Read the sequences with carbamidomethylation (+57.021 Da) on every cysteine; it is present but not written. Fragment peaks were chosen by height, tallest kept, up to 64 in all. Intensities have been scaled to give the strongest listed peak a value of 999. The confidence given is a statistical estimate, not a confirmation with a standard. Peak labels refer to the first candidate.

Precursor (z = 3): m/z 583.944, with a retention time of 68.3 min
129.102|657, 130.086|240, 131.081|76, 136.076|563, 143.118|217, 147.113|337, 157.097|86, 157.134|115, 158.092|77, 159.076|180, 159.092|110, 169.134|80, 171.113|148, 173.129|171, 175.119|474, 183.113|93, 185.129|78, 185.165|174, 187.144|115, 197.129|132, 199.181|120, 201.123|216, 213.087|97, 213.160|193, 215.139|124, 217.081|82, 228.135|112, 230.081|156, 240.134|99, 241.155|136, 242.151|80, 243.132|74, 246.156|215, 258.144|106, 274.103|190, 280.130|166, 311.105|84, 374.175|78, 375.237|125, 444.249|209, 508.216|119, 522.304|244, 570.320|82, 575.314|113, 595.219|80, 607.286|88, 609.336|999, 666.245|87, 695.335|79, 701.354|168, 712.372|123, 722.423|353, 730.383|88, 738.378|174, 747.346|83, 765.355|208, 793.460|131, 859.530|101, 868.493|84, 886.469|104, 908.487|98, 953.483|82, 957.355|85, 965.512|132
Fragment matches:
- 175.119: y1 +R
- 375.237: y3 +TV
- 522.304: y4 +F
- 609.336: y5 +S
- 722.423: y6 +I
- 793.460: y7 +A
- 908.487: y8 +D
- 965.512: y9 +G
- 311.105: b2 +YM(ox)
- 957.355: b10
- 158.092: y1-NH3
- 595.219: b6-H2O
- 274.103: internal TGD
- 136.076: immonium Y
Proposed sequence: YM(ox)SGGTATGDAISFTVR - very strong
Chemical formula: C74H116N20O27S
Matched intensity: 34%
Bond coverage: 9 of 16
Organism: Homo sapiens

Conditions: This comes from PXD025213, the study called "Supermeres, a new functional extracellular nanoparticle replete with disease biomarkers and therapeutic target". The material is from Homo sapiens. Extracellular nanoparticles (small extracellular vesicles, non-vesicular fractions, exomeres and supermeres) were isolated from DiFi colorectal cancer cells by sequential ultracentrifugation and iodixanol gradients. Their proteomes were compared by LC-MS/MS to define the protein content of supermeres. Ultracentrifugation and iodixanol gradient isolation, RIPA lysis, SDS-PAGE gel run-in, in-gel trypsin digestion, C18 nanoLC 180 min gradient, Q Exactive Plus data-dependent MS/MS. Protease used: trypsin. For these measurements the instrument was Q Exactive Plus and fragmentation was done by HCD.